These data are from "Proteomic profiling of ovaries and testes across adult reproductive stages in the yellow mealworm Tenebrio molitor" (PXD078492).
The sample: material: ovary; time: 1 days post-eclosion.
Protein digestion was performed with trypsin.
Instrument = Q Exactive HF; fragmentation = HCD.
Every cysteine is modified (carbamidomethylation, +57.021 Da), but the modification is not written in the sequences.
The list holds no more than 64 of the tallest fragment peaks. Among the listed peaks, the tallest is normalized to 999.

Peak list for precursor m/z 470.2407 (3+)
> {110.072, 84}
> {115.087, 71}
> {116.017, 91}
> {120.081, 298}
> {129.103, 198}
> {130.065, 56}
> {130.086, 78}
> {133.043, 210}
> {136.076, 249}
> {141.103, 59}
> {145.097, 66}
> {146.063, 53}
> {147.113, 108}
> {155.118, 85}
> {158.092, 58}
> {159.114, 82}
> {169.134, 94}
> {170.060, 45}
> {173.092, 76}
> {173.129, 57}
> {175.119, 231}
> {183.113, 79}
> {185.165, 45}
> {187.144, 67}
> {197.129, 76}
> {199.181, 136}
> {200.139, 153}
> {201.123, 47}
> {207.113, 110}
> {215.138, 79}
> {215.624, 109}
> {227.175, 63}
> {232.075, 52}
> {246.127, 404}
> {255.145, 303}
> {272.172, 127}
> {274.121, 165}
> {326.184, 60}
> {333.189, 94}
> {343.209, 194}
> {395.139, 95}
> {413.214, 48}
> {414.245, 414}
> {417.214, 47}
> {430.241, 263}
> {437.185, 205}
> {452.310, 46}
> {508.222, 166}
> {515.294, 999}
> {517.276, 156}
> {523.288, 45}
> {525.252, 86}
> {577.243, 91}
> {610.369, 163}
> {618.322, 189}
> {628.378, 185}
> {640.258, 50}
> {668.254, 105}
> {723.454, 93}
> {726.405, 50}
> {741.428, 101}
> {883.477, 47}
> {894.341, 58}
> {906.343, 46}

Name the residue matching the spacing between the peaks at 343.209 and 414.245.
The peaks are 71.036 apart, matching alanine (A) with residue mass 71.037.

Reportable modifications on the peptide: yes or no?
Negative.

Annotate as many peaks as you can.
175.12  y1 +R
272.17  y2 +P
343.21  y3 +A
414.25  y4 +A
515.29  y5 +T
628.38  y6 +L
274.12  b2 +CL
437.19  b3 +Y
508.22  b4 +A
668.25  b5 +C
158.09  y1-NH3
255.15  y2-NH3
326.18  y3-NH3
610.37  y6-H2O
723.45  y7-H2O
883.48  y8-H2O
133.04  a1
246.13  a2
640.26  a5
145.10  internal-TA-CO
173.09  internal-TA
187.14  internal-LT-CO
197.13  internal-LT-H2O
199.18  internal-LL-CO
215.14  internal-LT
227.18  internal-LL
232.08  internal-AC
395.14  internal-YAC
136.08  imm. Y

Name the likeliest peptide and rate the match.
CLYACLLTAAPR
Assignment confidence: high, 99%